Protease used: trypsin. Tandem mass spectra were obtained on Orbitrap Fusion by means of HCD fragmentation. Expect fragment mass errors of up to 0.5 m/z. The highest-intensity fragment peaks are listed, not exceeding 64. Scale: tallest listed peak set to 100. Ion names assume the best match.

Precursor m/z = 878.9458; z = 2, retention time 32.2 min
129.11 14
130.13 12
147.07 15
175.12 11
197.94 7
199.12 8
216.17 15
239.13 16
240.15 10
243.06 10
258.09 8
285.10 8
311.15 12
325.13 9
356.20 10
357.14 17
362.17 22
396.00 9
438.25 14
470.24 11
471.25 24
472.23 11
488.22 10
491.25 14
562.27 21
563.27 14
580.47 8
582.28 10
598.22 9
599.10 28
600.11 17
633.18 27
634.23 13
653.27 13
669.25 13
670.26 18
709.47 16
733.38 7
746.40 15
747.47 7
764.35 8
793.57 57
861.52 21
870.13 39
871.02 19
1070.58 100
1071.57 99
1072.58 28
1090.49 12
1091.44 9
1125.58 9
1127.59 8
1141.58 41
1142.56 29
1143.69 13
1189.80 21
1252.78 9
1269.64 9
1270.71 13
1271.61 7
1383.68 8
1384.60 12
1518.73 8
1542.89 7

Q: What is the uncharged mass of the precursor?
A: 1755.877 Da, where the mass equals 2 times (m/z − 1.00728).

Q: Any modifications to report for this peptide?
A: None.

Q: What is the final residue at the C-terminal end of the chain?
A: K (lysine).

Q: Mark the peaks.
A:
  129.11 y1-H2O
  147.07 y1
  197.94 b2-H2O
  199.12 b2-NH3
  216.17 b2
  258.09 y2-NH3
  285.10 b3-H2O
  356.20 b4-H2O
  357.14 b4-NH3
  362.17 y3
  470.24 b5-H2O
  471.25 b5-NH3
  488.22 b5
  491.25 y4
  562.27 y5
  598.22 b6-H2O
  633.18 y6
  634.23 y6 isotope
  669.25 b7-H2O
  670.26 b7-NH3
  746.40 y7
  747.47 y7 isotope
  870.13 precursor-H2O^2
  1070.58 y10
  1141.58 y11
  1142.56 y11 isotope
  1269.64 y12
  1383.68 y13

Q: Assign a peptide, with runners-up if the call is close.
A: QSSANQAPLNLAAESQK
Probability correct: 0.99

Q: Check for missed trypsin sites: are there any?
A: None were missed.

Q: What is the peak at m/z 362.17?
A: m/z 362.17 is due to y3, that is, the last 3 residues (SQK), charge 1+.